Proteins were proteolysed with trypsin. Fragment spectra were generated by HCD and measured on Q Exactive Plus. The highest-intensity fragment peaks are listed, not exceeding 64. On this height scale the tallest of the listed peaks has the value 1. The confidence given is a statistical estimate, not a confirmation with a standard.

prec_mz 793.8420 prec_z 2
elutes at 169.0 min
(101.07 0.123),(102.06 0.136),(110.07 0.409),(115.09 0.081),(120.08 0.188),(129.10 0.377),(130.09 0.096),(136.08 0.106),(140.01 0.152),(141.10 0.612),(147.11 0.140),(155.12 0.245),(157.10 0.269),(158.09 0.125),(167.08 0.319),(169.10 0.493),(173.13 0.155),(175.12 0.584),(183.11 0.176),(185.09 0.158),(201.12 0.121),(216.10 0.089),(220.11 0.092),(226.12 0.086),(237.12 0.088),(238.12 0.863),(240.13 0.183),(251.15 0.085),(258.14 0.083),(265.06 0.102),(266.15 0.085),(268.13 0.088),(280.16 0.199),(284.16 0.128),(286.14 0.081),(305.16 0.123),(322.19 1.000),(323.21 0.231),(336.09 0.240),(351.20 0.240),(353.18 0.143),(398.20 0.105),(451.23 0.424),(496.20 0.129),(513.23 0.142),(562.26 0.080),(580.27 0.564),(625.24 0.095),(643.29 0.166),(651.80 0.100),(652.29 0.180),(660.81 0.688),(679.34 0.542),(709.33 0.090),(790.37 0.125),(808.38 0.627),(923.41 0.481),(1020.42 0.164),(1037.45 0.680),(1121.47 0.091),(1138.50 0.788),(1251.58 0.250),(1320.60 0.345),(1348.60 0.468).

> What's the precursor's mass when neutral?
Using (m/z − 1.00728) × 2, the mass is 1585.669 Da.

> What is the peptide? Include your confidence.
APS(+79.97)LTNDEVEEFR 99%

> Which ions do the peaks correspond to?
175.12 = y1, 322.19 = y2, 451.23 = y3, 580.27 = y4, 679.34 = y5, 808.38 = y6, 923.41 = y7, 1037.45 = y8, 1138.50 = y9, 1251.58 = y10, 169.10 = b2, 336.09 = b3, 158.09 = y1-NH3, 305.16 = y2-NH3, 562.26 = y4-H2O, 790.37 = y6-H2O, 1020.42 = y8-NH3, 1121.47 = y9-NH3, 1320.60 = y11-H3PO4, 660.81 = y11-H3PO4²⁺, 709.33 = y12-H3PO4²⁺, 238.12 = b3-H3PO4, 351.20 = b4-H3PO4, 141.10 = a2, 216.10 = internal TN, 265.06 = internal PS(+79.97), 102.06 = immonium E, 120.08 = immonium F

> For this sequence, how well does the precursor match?
The m/z should be 793.8403 in theory, so the error is +2.1 ppm.